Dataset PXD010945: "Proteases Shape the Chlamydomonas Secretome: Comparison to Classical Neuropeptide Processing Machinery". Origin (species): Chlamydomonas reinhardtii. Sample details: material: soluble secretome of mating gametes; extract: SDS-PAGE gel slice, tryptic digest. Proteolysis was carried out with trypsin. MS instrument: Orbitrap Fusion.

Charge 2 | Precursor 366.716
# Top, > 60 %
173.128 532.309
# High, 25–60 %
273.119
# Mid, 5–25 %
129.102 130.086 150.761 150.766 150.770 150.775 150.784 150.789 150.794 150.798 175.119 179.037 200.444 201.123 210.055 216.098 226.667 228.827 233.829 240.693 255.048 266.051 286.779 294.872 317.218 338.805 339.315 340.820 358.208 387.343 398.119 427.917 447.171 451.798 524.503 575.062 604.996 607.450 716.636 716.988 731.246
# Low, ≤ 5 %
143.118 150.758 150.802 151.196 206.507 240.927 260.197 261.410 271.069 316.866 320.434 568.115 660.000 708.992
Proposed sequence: SLSQGLK
Reliability: tentative, 60%
Close rivals: something unlisted (tentative, 40%)
Assigned peaks: 260.197 (y2); 317.218 (y3); 532.309 (y5); 201.123 (b2); 129.102 (y1-H2O); 130.086 (y1-NH3); 173.128 (a2); 358.208 (precursor-NH3²⁺); 273.119 (int(SQG))